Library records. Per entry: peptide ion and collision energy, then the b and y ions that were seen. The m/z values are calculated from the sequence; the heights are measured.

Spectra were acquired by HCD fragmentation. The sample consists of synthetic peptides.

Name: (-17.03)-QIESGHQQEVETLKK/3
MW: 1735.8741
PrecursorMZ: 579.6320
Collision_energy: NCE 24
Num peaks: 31
147.113 7 y1
225.123 25 b2
245.173 2 y4++
275.208 4 y2
309.695 4 y5++
354.166 18 b3
359.229 13 y6++
388.292 3 y3
423.750 2 y7++
441.198 6 b4
446.201 7 b8++
487.779 2 y8++
489.340 12 y4
510.723 18 b9++
551.809 4 y9++
560.257 3 b10++
618.382 33 y5
620.338 10 y10++
624.778 1 b11++
635.278 3 b6
648.849 38 y11++
675.302 2 b12++
692.365 100 y12++
717.451 19 y6
756.886 34 y13++
763.337 4 b7
846.493 6 y7
891.396 6 b8
1020.438 13 b9
1119.506 3 b10
1462.681 1 b13

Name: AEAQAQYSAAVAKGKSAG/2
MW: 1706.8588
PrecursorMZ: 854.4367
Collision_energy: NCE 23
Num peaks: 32
201.087 26 b2
272.124 19 b3
362.203 7 y4
400.183 30 b4
419.225 55 y5
471.220 41 b5
547.320 37 y6
599.278 28 b6
618.357 72 y7
654.849 11 y14++
717.425 26 y8
718.878 31 y15++
737.886 40 b15++
754.397 100 y16++
762.342 35 b7
781.402 54 b16++
788.462 28 y9
816.921 53 b17++
818.918 7 y17++
849.374 9 b8
859.500 25 y10
920.411 11 b9
946.532 75 y11
991.448 20 b10
1090.516 29 b11
1109.595 80 y12
1161.553 11 b12
1237.654 59 y13
1308.691 47 y14
1346.670 6 b14
1436.749 7 y15
1507.786 5 y16

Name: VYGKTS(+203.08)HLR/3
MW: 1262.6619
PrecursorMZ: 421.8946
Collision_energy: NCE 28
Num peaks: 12
175.119 66 y1
263.139 100 b2
288.203 34 y2
320.160 22 b3
425.262 38 y3
448.255 12 b4
472.762 37 y6++
501.272 19 y7++
549.303 16 b5
582.804 10 y8++
715.373 3 y4
816.421 12 y5

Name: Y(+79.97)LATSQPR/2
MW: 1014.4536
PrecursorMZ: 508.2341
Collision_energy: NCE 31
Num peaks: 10
175.119 2 y1
272.172 17 y2
357.121 25 b2
400.230 6 y3
428.158 5 b3
487.262 26 y4
529.206 2 b4
588.310 51 y5
659.347 100 y6
772.431 4 y7

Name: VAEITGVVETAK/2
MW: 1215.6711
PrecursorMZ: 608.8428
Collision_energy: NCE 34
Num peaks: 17
147.113 6 y1
171.113 86 b2
218.150 7 y2
300.155 65 b3
319.198 25 y3
402.727 1 y8++
413.239 4 b4
448.240 25 y4
514.287 1 b5
547.309 35 y5
571.309 3 b6
646.377 10 y6
703.398 58 y7
804.446 100 y8
917.530 34 y9
1046.573 27 y10
1117.610 15 y11

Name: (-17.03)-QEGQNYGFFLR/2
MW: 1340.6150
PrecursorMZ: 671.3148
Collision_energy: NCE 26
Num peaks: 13
175.119 28 y1
241.082 9 b2
288.203 24 y2
298.103 4 b3
426.162 16 b4
435.271 46 y3
540.205 36 b5
582.340 26 y4
639.361 100 y5
703.268 44 b6
760.290 8 b7
802.425 51 y6
916.468 52 y7